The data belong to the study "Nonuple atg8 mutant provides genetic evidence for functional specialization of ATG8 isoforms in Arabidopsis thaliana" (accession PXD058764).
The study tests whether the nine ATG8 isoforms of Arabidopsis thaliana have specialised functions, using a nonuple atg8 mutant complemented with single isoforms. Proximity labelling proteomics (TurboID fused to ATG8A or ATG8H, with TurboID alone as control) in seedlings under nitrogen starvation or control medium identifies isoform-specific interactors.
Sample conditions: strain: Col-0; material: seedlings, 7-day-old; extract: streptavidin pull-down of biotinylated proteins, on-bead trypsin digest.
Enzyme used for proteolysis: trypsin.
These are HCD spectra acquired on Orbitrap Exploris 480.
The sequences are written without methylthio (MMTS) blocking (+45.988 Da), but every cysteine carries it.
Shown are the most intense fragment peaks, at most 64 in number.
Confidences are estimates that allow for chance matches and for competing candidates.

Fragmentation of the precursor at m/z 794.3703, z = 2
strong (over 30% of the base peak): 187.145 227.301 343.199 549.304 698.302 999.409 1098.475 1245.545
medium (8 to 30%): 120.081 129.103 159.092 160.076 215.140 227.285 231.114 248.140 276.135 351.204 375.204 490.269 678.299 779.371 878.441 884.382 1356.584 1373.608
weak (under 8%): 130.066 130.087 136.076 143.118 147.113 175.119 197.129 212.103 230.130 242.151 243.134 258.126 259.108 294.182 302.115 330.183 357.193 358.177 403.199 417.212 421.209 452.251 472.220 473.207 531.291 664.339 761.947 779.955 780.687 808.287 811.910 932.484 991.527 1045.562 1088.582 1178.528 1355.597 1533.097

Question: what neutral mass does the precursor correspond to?
1586.726 Da, which is the difference m/z − 1.00728 multiplied by 2.

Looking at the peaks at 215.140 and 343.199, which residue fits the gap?
The separation is 128.059, consistent with glutamine (Q) at residue mass 128.059.

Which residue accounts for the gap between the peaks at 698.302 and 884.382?
Difference 186.080, in line with tryptophan (W) (residue mass 186.079).

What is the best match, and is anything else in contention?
{"TIQFVDWCPTGFK": 0.99}

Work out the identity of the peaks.
120.081: F immonium
129.103: y1-H2O
130.087: y1-NH3
147.113: y1
159.092: W immonium
187.145: a2
197.129: b2-H2O
215.140: b2
242.151: internal IQ
248.140: internal QF-CO
276.135: internal QF
294.182: y2
302.115: internal DW
343.199: b3
351.204: y3
375.204: internal QFV
403.199: internal PTGF
452.251: y4
490.269: b4
531.291: y5-H2O
549.304: y5
678.299: y11-H2O^2+
698.302: y6
884.382: y7
999.409: y8
1098.475: y9
1245.545: y10
1355.597: y11-H2O
1356.584: y11-NH3
1373.608: y11

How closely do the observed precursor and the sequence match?
The theoretical value, m/z 794.3704, yields a relative error of -0.1 ppm.